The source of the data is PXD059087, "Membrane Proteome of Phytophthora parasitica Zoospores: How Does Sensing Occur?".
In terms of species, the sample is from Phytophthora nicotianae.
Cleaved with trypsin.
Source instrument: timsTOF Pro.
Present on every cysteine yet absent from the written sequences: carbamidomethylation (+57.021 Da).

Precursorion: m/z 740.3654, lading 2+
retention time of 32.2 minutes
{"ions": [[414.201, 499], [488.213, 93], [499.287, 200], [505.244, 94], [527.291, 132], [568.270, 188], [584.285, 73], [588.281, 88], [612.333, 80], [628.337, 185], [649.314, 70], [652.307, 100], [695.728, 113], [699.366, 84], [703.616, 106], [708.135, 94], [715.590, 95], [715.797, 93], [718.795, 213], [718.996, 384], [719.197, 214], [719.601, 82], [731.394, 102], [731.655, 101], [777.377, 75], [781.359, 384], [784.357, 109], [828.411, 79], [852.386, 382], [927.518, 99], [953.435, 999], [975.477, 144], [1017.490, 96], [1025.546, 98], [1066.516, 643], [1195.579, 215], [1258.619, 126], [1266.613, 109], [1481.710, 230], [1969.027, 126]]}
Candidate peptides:
#1 DVAGAITAEFSGDAR | 0.90
Modified residues: none; Calculated mass: 1478.7001 Da; Matched intensity: 54%; Measured neutral mass: 1478.716 Da; Specificity: one end was not made by the enzyme; Residues whose order the peaks leave open: D1-A5, S11-R15
Interpreted peaks: 414.201 b5; 488.213 y5-NH3; 499.287 a6; 505.244 y5; 527.291 b6; 628.337 b7; 652.307 y6; 699.366 b8; 781.359 y7; 828.411 b9; 852.386 y8; 953.435 y9; 975.477 b10; 1066.516 y10